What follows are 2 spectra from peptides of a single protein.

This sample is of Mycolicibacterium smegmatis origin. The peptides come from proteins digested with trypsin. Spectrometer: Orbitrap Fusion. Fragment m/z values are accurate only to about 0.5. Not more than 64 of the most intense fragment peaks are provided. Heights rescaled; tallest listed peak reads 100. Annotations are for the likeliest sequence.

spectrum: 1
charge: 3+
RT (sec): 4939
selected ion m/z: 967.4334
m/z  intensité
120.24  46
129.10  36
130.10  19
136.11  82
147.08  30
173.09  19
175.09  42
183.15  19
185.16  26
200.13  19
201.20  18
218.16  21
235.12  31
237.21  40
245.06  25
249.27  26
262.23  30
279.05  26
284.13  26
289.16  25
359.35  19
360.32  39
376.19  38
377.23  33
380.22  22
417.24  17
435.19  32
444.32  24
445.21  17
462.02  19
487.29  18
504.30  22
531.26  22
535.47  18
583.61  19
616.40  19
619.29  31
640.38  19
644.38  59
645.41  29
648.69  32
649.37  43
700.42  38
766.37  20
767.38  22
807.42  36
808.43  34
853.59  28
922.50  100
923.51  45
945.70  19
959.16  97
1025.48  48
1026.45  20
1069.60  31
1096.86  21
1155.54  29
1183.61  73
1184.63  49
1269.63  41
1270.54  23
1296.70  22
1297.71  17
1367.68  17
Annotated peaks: 120.24 -> imm F | 129.10 -> y1-H2O or a1 | 136.11 -> imm Y | 147.08 -> y1 | 200.13 -> y2-H2O | 218.16 -> y2 | 289.16 -> y3 | 376.19 -> y4 | 444.32 -> b4 | 462.02 -> b8^2 | 487.29 -> y5-NH3 | 504.30 -> y5 | 531.26 -> b5 | 535.47 -> b9^2 | 616.40 -> a6 | 619.29 -> y6 | 644.38 -> b6 | 645.41 -> b6 M+1 | 766.37 -> y7 | 767.38 -> y14^2 | 807.42 -> b7 | 853.59 -> y8 | 922.50 -> b8 | 923.51 -> b8 M+1 | 1025.48 -> y10 | 1026.45 -> y10 M+1 | 1069.60 -> b9 | 1155.54 -> a10 | 1183.61 -> b10 | 1184.63 -> b10 M+1 | 1269.63 -> y12 | 1270.54 -> y12 M+1 | 1296.70 -> b11 | 1297.71 -> b11 M+1 | 1367.68 -> b12
ID: RSAESLYDFNLATYDEGDSFDQSAAK
Probability: 99%
Runners-up: -

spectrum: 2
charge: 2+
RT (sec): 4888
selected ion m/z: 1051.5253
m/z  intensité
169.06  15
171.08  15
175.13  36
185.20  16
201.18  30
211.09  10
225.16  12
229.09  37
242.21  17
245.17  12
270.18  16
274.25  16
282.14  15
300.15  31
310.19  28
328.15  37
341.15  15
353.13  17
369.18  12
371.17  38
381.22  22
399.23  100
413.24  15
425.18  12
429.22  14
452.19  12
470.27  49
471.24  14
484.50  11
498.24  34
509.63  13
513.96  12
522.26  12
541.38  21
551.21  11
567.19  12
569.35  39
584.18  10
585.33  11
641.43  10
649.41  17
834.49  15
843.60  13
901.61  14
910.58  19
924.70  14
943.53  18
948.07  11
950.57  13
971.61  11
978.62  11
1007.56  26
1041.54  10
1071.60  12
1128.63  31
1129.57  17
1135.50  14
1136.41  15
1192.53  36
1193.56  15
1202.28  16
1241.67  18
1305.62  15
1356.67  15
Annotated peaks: 175.13 -> y1 | 201.18 -> a2 | 211.09 -> b2-H2O | 229.09 -> b2 | 274.25 -> y2 | 300.15 -> a3 | 310.19 -> b3-H2O | 328.15 -> b3 | 371.17 -> a4 | 381.22 -> b4-H2O | 399.23 -> b4 | 470.27 -> a5 | 498.24 -> b5 | 541.38 -> a6 | 569.35 -> b6 | 649.41 -> y5 | 910.58 -> b9 | 1007.56 -> y9 | 1135.50 -> y10 | 1192.53 -> y11 | 1193.56 -> y11 M+1 | 1305.62 -> y12
ID: EVVAVAIDLGQGGEDM(+15.99)EVVR
Probability: 99%
Runners-up: -

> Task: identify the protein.
Argininosuccinate synthase (argG, A0QYS6).

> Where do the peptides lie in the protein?
EVVAVAIDLGQGGEDMEVVR (29-48), RSAESLYDFNLATYDEGDSFDQSAAK (354-379).

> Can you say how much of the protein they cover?
That is 46 of 399 residues, so 12%.